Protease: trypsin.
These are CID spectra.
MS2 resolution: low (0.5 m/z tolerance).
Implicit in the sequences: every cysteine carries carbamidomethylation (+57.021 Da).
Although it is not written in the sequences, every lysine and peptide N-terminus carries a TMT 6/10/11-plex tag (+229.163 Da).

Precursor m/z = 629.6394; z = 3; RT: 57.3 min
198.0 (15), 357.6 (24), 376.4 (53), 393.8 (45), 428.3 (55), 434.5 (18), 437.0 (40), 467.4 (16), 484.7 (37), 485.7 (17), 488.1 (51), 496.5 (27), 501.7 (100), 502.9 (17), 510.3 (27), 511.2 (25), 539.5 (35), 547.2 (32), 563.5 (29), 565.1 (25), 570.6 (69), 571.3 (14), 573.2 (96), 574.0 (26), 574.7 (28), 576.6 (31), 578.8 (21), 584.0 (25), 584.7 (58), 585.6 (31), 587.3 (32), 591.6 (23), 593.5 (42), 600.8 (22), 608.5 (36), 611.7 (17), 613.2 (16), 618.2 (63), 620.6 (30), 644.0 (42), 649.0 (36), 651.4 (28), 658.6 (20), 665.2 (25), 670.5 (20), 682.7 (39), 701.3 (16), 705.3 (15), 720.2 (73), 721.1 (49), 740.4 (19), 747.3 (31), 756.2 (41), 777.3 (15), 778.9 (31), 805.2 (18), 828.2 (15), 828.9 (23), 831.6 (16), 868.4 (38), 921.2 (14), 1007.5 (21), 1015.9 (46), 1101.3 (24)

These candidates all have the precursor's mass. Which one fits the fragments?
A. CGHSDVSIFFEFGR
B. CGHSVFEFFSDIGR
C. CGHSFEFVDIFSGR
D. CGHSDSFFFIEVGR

D - CGHSDSFFFIEVGR. Tally of matched b and y ions: 7 for A, 7 for B, 4 for C and 12 for D.

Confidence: almost certain, 98%
Fragment annotation:
573.2 → y5
720.2 → y6
584.7 → b8²⁺
393.8 → b5²⁺
608.5 → y10²⁺
778.9 → b11²⁺
574.0 → y5 M+1
1101.3 → y9
740.4 → y13-H2O²⁺
434.5 → y7²⁺
705.3 → b10-H2O²⁺